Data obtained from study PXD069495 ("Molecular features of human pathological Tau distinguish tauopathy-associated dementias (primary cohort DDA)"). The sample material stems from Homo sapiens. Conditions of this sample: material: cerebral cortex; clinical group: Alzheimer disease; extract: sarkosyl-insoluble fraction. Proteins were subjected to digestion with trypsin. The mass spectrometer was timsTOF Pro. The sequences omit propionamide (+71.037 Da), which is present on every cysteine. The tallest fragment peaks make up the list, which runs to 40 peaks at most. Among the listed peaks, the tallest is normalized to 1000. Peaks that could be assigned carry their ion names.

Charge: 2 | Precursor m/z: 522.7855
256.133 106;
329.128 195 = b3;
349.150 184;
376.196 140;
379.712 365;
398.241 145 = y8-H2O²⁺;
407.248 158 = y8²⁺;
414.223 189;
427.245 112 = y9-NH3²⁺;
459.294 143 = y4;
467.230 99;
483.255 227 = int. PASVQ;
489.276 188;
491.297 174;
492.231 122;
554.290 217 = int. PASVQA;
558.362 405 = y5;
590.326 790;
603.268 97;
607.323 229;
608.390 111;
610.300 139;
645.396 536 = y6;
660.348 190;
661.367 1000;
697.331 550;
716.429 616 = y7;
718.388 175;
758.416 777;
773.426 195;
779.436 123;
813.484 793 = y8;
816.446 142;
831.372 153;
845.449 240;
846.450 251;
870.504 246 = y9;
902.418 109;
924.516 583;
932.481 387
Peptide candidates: {"CGPASVQAIK": "almost certain, 99%"}
Mods: only the fixed ones
Formula: C44H77N13O14S
Calculated monoisotopic mass: 1043.5434 Da
Backbone bonds with an ion: 6 of 9
Measured neutral mass: 1043.556 Da
Order not shown by the fragments: Q7-K10
Another precursor seems to contribute: LSSPATLNSR (2+, m/z 523.29): y3 376.196, y4 489.276, y5 590.326, y6 661.367, y7 758.416, y8 845.449, y9 932.481